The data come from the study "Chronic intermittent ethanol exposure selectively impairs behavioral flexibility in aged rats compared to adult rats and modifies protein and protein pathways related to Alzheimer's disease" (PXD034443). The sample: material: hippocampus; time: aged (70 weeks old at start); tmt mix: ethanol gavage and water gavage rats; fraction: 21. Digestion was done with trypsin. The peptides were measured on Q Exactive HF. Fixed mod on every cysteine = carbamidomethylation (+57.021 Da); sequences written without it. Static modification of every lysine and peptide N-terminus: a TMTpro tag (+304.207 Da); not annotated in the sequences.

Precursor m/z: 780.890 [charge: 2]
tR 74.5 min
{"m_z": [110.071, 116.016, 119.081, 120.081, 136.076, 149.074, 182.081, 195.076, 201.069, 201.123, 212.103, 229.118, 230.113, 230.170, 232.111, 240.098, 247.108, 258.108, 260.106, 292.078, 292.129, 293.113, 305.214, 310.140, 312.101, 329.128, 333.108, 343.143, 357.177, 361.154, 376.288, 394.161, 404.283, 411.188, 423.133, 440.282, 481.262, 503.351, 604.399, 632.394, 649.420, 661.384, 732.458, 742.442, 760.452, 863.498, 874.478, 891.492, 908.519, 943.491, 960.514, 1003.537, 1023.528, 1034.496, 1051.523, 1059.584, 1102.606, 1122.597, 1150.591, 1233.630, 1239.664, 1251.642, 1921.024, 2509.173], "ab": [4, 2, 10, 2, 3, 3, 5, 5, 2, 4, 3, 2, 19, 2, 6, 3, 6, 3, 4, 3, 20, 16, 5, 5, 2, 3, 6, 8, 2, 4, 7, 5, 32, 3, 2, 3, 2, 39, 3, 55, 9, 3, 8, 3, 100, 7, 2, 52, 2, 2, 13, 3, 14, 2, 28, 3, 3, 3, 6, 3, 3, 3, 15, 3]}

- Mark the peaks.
  760.45: b4, 632.39: b3, 891.49: b5, 503.35: b2, 404.28: b1, 1051.52: b6, 292.13: y2-H2O, 230.11: internal TQ, 293.11: y2-NH3, 1023.53: a6, 343.14: internal CVT-H2O, 732.46: a4, 863.50: a5, 376.29: a1, 232.11: internal QM-CO, 1150.59: b7, 394.16: y3-NH3, 182.08: y1, 310.14: y2, 305.21: tag ion, 361.15: internal CVT, 260.11: internal QM, 201.12: internal VT, 240.10: internal EQ-H2O, 292.08: internal MC, 136.08: immonium Y, 1122.60: a7, 742.44: b4-H2O, 1251.64: b8, 258.11: internal EQ, 212.10: internal TQ-H2O, 411.19: y3, 604.40: a3, 1233.63: b8-H2O, 1034.50: b6-NH3, 357.18: internal VEQ, 229.12: internal VE

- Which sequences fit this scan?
  VVEQMCVTQY (0.99)